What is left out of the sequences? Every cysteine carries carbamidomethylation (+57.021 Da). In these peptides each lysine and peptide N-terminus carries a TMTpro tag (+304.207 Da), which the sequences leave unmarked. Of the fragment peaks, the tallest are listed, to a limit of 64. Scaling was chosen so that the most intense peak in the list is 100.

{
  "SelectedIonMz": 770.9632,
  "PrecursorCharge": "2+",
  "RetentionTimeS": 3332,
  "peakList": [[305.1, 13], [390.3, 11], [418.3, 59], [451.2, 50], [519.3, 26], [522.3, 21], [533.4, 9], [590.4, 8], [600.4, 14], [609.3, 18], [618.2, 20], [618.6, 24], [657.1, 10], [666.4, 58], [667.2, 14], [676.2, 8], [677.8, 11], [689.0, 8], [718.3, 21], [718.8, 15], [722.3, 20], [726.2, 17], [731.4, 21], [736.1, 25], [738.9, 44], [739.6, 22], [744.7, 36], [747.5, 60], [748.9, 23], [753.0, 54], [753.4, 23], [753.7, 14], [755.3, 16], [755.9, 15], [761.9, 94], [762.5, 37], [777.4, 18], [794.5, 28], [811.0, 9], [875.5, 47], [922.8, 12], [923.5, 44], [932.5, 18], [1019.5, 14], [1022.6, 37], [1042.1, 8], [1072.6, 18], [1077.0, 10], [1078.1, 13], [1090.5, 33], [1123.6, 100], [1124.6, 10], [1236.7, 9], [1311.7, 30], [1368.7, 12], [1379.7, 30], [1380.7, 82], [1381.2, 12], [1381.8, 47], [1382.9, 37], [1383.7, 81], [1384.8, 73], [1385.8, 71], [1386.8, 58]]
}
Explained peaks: y1 451.2 | y2 522.3 | y3 609.3 | y4 666.4 | y5 794.5 | y6 923.5 | y7 1022.6 | y8 1123.6 | b1 418.3 | b2 519.3 | b4 747.5 | b5 875.5 | b6 932.5 | b7 1019.5 | b8 1090.5 | y5-NH3 777.4 | b3-H2O 600.4 | b8-H2O 1072.6 | a1 390.3 | a3 590.4 | p-H2O^2+ 761.9 | y8 isotope 1124.6
Call: LTVEQGSAK
Confidence in the match: 0.99
PTMs: only the fixed ones; Formula: C55[13C]14H119N13[15N]4O21; Error: +0.1 ppm; Intensity explained: 41%; Protein match: Transcriptional regulator, TetR family (KY5_6076, A0A291QHZ1); Protein's organism: Streptomyces formicae; Neutral mass: 1539.912 Da; Order not shown by the fragments: none

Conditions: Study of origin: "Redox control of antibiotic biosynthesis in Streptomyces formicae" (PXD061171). The sample derives from Streptomyces formicae. The sample: material: whole-cell biomass; medium: SFM agar; time: 5 days growth. The protease used was trypsin. Spectra were recorded on Orbitrap Eclipse using CID fragmentation. Fragment m/z values are accurate only to about 0.5.